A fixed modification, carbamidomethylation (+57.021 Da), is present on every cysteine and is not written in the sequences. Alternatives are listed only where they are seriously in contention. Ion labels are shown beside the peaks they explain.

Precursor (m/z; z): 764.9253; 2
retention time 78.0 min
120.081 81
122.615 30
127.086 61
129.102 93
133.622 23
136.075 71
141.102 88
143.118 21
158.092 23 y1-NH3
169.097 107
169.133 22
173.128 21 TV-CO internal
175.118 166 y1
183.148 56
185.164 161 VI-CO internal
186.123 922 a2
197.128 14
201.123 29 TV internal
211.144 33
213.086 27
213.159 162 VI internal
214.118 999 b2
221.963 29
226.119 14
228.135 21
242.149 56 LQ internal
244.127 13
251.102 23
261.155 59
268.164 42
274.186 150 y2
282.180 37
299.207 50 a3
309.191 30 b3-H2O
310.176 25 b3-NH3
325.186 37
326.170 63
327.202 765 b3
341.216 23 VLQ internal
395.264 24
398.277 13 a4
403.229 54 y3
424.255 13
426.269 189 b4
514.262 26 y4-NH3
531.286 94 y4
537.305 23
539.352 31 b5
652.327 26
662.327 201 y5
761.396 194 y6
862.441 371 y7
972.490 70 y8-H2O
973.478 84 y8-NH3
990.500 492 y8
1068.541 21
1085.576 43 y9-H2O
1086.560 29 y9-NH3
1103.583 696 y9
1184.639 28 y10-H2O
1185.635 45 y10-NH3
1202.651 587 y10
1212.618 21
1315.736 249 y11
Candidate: NVIVLQTVMQEVR, probability 0.99
Modifications: none; Monoisotopic mass: 1527.8443 Da; Precursor mass error: -5.4 ppm; Matched intensity: 86%; Bonds covered: 11 of 12; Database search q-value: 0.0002; Organism: Mus musculus; Precursor neutral mass: 1527.836 Da; Order not shown by the fragments: N1-V2

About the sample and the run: The sample under study is from Mus musculus. Conditions of this sample: material: male germ cells; fraction: fraction 4. Digestion: trypsin. Instrument used: Q Exactive HF. Fragmentation used: HCD.